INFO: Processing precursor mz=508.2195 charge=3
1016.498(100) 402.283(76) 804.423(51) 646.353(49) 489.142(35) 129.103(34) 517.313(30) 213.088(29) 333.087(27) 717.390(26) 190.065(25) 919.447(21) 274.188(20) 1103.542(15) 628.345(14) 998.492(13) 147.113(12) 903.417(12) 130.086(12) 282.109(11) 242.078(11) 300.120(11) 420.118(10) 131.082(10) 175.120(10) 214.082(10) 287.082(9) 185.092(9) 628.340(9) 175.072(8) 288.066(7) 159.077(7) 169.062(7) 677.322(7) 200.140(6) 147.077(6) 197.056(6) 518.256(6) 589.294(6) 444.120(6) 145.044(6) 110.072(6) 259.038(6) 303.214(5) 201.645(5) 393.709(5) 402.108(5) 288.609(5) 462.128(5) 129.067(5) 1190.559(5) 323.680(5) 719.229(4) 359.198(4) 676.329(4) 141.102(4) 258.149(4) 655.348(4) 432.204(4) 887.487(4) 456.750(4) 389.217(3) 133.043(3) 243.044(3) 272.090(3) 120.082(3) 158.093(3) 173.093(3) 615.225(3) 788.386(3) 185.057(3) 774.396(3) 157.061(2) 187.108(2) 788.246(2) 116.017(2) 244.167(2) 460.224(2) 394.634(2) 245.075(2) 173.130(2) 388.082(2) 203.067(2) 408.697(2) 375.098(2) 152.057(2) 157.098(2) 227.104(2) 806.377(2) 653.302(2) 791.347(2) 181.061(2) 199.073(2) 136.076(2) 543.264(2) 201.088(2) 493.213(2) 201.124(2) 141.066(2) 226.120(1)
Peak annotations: 147.113 y1 +K, 303.214 y2 +R, 402.283 y3 +V, 201.645 y3++, 517.313 y4 +D, 646.353 y5 +E, 323.680 y5++, 717.390 y6 +A, 359.198 y6++, 804.423 y7 +S, 919.447 y8 +D, 460.224 y8++, 1016.498 y9 +P, 1103.542 y10 +S, 1190.559 y11 +S, 653.302 y12++ +D, 333.087 b2 +[Carbamidomethyl]-C[Carbamidomethyl]D, 420.118 b3 +S, 719.229 b6 +SPD, 129.103 y1-H2O, 130.086 y1-NH3, 628.340 y5-H2O, 393.709 y7-H2O++, 998.492 y9-H2O, 543.264 y10-H2O++, 402.108 b3-H2O, 489.142 b4-H2O, 788.246 b7-H2O, 190.065 a1, 131.082 internal SA-CO, 141.066 internal SA-H2O, 147.077 internal SS-CO, 157.061 internal SS-H2O, 157.098 internal SP-CO, 159.077 internal SA, 173.093 internal AE-CO, 175.072 internal SS, 185.057 internal DS-H2O, 185.092 internal SP, 201.088 internal AE, 203.067 internal DS, 213.088 internal PD, 245.075 internal ED, 282.109 internal SPD-H2O, 300.120 internal SPD, 615.225 internal PDSAED, 133.043 imm. C(cam)
Peptide call: [Carbamidomethyl]-C[Carbamidomethyl]DSSPDSAEDVRK (90%)
PTMs: carbamidomethylation on the N-terminus and carbamidomethylation on C1
Theoretical neutral mass: 1521.6366 Da
Precursor mass error: +0.1 ppm
Cleavages seen: 12 of 12
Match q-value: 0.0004
Organism: Bos taurus

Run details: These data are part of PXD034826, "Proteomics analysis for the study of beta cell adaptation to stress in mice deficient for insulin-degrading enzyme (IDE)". The material is from Mus musculus. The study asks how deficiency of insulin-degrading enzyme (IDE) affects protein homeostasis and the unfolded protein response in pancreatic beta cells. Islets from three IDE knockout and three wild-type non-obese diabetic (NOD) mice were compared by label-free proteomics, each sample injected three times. Proteolysis was carried out with trypsin. Instrument of acquisition: timsTOF. Multiply charged fragments may be listed at their singly charged m/z, since the data were charge-deconvoluted.